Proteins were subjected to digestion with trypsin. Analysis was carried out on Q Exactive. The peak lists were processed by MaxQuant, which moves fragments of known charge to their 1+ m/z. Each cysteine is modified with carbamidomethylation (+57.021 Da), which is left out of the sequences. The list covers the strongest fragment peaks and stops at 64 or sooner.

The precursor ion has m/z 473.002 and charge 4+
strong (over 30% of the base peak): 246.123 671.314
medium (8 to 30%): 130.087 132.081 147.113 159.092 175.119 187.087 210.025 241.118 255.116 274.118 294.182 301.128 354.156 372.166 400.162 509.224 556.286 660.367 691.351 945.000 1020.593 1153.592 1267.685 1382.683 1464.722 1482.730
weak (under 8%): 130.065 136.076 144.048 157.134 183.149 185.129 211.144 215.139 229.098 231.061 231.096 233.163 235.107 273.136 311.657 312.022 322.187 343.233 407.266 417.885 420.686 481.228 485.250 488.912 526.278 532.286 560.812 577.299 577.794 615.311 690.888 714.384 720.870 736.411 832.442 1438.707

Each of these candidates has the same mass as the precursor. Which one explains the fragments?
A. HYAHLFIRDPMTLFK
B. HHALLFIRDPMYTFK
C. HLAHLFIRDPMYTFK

Candidate A. Count the b and y ions that match: 16 for A, 2 for B and 3 for C.

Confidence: almost certain
Interpreted peaks: y1-NH3+ = 130.09; Y immonium = 136.08; y1+ = 147.11; b4++ = 255.12; a2+ = 273.14; y2+ = 294.18; b2+ = 301.13; b5++ = 311.66; AHL internal = 322.19; b3-H2O+ = 354.16; b3+ = 372.17; y3+ = 407.27; a4+ = 481.23; YAHL internal = 485.25; b4+ = 509.22; FIRD internal = 532.29; y9++ = 560.81; b9++ = 577.30; y11++ = 690.89; b11++ = 691.35; y6+ = 736.41; p++ = 945.00; b9+ = 1153.59; y10+ = 1267.69; b12-H2O+ = 1464.72; b12+ = 1482.73